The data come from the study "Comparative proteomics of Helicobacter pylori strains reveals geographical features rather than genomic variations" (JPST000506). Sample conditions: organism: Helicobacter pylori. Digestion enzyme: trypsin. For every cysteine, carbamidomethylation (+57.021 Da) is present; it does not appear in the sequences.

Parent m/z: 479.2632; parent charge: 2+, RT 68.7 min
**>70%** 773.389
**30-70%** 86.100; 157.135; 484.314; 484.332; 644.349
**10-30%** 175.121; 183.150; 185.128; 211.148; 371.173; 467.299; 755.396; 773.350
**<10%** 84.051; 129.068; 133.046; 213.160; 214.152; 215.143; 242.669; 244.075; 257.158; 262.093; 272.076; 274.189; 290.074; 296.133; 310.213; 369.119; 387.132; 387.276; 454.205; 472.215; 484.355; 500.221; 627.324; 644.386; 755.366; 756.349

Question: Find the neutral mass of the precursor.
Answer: It is 956.512 Da, since (m/z − 1.00728) × 2 gives that value.

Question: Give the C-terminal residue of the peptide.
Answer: Arginine, symbol R.

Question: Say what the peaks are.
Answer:
immonium C(cam): 133.046
a2: 157.135
y1: 175.121
b2: 185.128
LV internal: 213.160
y4++: 242.669
y2-NH3: 257.158
y2: 274.189
PLV internal: 310.213
y3: 387.276
y4-NH3: 467.299
y4: 484.332
IECP internal: 500.221
y5-NH3: 627.324
y5: 644.349
y6-H2O: 755.396
y6: 773.389

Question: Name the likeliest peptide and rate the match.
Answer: AIECPLVR
Conf.: near certain

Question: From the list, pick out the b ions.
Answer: b2.

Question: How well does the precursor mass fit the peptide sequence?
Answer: The theoretical value, m/z 479.2629, yields a relative error of +0.5 ppm.

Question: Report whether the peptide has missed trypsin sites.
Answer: No site was missed.